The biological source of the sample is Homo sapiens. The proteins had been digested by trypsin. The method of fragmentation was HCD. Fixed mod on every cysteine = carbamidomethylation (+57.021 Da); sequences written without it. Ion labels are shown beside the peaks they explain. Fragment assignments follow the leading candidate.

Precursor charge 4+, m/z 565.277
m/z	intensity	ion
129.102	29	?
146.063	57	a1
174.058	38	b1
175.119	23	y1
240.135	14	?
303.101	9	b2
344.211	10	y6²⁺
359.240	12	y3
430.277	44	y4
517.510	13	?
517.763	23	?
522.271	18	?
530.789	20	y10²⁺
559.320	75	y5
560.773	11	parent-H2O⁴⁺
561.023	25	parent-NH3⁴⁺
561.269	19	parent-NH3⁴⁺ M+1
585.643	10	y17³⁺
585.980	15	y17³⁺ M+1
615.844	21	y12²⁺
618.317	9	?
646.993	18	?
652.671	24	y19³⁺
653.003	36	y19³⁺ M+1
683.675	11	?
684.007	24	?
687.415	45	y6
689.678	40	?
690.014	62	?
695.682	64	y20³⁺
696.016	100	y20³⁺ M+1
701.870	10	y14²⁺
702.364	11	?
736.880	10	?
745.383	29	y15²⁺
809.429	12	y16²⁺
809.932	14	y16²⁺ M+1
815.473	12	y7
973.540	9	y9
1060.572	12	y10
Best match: (ac)-MESNHKSGDGLSGTQKEAALR, probability 99%
Elemental formula: C91H152N30O35S
Intensity explained: 73%
Cleavages seen: 15 of 20
Source protein: APOBEC1 complementation factor (A1CF, Q9NQ94)
Order not shown by the fragments: S3-N4, G8-D9, G10-L11, G13-T14, A19-L20